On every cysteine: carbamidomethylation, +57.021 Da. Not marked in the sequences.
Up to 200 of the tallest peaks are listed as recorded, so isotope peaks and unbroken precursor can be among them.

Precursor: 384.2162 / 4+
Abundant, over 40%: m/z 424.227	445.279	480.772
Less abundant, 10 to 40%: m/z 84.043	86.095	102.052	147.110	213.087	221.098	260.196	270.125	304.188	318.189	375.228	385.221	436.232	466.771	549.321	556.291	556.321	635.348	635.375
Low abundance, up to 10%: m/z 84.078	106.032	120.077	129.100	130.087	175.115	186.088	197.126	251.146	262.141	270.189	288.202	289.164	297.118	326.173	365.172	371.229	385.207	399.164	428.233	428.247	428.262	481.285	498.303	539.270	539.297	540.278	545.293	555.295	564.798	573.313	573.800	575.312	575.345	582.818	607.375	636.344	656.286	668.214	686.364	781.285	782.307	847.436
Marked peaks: 260.196 is y2 +LK, 445.279 is y4 +GQ, 575.312 is y10^2, 270.189 is b2 +LR, 498.303 is b4 +DL, 635.375 is b5 +H, 318.189 is b5^2, 847.436 is b7 +PD, 424.227 is b7^2, 480.772 is b8^2 +L, 545.293 is b9^2 +E, 573.800 is b10^2 +G, 130.087 is y1-17, 371.229 is y3-17, 428.247 is y4-17, 556.321 is y5-18, 481.285 is b4-17, 564.798 is b10-18^2, 186.088 is internal GQ, 213.087 is internal PD, 326.173 is internal PDL, 385.221 is internal RDL, 86.095 is immonium L/I
Interpretation: LRDLHPDLEGQLK
Probability correct: 0.99
Other possibilities: none
Modifications: none
Molecular formula: C67H112N20O21
Share of listed intensity explained: 55%
Backbone bonds with an ion: 9 of 12
Protein match: UDP-glucose:glycoprotein glucosyltransferase 1 (UGGT1, Q9NYU2)
Protein positions: 290-302
Organism: Homo sapiens
Stretches of unproven order: L1-R2, P6-D7, L12-K13

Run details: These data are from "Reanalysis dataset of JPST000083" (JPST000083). Taxonomy: Homo sapiens. Conditions of this sample: strain: 414C2 induced pluripotent stem cell line; material: cells. Protein digestion was performed with trypsin. Spectrometer: TripleTOF 5600.